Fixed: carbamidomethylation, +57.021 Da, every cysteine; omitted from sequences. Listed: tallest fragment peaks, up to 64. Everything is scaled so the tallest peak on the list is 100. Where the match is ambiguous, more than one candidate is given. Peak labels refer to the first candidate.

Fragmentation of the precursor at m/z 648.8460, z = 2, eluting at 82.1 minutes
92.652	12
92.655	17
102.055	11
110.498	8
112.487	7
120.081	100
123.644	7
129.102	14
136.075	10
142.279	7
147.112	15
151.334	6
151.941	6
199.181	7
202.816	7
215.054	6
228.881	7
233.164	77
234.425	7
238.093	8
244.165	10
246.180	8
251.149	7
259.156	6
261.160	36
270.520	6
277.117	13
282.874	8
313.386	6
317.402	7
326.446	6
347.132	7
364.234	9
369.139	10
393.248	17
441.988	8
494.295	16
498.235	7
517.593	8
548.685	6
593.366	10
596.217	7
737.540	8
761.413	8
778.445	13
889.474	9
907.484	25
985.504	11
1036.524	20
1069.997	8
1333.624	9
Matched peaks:
y1 +K: 147.112
y2 +V: 246.180
y3 +F: 393.248
y4 +T: 494.295
y5 +V: 593.366
y7 +QG: 778.445
y8 +E: 907.484
y9 +E: 1036.524
b2 +LF: 261.160
y1-H2O: 129.102
y7-NH3: 761.413
y8-H2O: 889.474
a2: 233.164
internal FE: 277.117
imm. E: 102.055
imm. F: 120.081
Candidates: {"LFEEQGVTFVK": "firm"}
Modified residues: none; Formula: C61H93N13O18; Monoisotopic mass: 1295.6762 Da; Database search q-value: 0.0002; Source protein: Lactoylglutathione lyase (GLO1, A0A671YMR3); Location: 160-170; Species: Sparus aurata; Order taken from the database: L1-F2, Q5-G6

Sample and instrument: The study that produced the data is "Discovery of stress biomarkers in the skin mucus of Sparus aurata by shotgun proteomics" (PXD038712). Sample from Sparus aurata. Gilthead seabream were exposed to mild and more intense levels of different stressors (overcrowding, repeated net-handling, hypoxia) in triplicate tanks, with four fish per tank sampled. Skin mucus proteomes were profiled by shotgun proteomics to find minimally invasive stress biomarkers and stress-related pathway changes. The sample: material: skin mucus; treatment: hypoxia. For digestion, trypsin was used. Source instrument: Q Exactive.